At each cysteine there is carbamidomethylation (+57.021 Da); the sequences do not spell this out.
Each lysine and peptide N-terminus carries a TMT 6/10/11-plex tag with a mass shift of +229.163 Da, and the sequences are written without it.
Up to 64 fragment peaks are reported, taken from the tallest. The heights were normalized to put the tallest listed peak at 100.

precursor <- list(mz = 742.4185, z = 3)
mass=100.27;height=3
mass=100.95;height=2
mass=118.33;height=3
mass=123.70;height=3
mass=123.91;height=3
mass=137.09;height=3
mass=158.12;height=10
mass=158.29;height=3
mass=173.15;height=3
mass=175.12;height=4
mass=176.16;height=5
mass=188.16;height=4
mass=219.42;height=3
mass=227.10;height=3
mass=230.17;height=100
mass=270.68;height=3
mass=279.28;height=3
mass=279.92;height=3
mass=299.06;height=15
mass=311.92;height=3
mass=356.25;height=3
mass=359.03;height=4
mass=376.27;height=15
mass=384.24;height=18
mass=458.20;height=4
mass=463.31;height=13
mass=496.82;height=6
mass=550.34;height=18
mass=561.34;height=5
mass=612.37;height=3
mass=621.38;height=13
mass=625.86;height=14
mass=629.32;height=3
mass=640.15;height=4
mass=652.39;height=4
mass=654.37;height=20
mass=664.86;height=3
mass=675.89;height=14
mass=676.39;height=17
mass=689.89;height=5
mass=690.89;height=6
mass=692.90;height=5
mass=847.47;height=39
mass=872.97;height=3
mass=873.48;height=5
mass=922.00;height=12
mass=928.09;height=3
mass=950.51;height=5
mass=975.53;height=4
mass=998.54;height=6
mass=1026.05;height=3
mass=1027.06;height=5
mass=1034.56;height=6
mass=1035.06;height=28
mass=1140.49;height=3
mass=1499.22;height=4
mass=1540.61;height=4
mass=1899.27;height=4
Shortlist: {"PGPPGKEEGAPEASSK": "99%"}
Formula: C89[13C]12H164N21[15N]3O31
Monoisotopic mass: 2224.2308 Da
Error: +1.3 ppm
Protein: Unconventional myosin-XVIIIa (Myo18a, A0A4Y5WWJ7)
Taxon: Mus musculus
Precursor neutral mass: 2224.234 Da
Interpreted peaks: 376.27: y1; 463.31: y2; 550.34: y3; 621.38: y4; 847.47: y6; 975.53: y8; 872.97: y13++; 384.24: b2; 496.82: b6++; 561.34: b7++; 625.86: b8++; 654.37: b9++; 689.89: b10++; 356.25: a2; 230.17: intact tag; 873.48: y13++ 13C

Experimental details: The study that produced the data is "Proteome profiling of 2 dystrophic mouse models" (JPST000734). The sample under study is from Mus musculus. Conditions of this sample: strain: C57BL/6 background; material: tibialis anterior muscle; health: mixed: healthy and Duchenne muscular dystrophy models; multiplexed genotypes: wild type, mdx, mdx52 (3 mice each); fraction: IEF fraction 71. Enzyme: trypsin. Mass spectrometer: Q Exactive. Fragmentation method: HCD.